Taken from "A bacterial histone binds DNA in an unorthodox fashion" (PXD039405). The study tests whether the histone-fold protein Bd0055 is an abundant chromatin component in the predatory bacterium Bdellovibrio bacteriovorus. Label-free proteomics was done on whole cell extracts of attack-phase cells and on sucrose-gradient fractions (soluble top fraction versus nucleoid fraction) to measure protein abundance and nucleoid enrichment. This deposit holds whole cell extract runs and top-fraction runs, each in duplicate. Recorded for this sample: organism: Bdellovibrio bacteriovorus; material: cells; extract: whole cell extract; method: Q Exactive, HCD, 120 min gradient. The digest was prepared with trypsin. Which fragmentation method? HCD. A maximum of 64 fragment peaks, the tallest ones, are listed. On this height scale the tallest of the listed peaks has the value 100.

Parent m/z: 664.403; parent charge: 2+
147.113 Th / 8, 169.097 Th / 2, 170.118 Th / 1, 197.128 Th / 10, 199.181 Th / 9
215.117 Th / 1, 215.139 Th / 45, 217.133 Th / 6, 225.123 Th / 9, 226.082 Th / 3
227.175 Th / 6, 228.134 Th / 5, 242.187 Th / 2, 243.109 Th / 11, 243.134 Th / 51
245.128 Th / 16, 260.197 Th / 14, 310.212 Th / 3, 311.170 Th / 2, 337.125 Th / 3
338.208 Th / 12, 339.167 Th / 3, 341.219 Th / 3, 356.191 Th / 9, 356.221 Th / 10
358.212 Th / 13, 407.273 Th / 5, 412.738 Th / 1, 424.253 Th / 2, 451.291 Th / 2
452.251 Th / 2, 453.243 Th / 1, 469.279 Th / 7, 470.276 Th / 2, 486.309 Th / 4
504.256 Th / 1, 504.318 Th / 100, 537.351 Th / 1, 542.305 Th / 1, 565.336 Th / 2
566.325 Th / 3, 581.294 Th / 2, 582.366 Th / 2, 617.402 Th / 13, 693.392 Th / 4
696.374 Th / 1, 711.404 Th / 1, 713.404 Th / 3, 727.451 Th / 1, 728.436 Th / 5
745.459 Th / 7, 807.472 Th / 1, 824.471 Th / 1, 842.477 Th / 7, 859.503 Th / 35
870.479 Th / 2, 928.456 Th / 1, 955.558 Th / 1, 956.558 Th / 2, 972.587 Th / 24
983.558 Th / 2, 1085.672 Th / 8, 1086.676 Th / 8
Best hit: ELLLNQIPFLK (very strong)
Mods: none
Molecular formula: C64H106N14O16
Calculated monoisotopic mass: 1326.7911 Da
Order not fixed by the main ion series: E1-L2, P8-F9
Peaks accounted for:
147.113 → y1
260.197 → y2
504.318 → y4
617.402 → y5
745.459 → y6
859.503 → y7
972.587 → y8
1085.672 → y9
243.134 → b2
356.221 → b3
711.404 → b6
242.187 → y2-18
486.309 → y4-18
728.436 → y6-17
842.477 → y7-17
955.558 → y8-17
225.123 → b2-18
338.208 → b3-18
451.291 → b4-18
565.336 → b5-18
693.392 → b6-18
215.139 → a2
199.181 → internal LL-28
217.133 → internal PF-28
227.175 → internal LL
228.134 → internal LN
243.109 → internal NQ
245.128 → internal PF
341.219 → internal LLN
356.191 → internal LNQ
358.212 → internal IPF
453.243 → internal NQIP
469.279 → internal LLNQ
1086.676 → y9 13C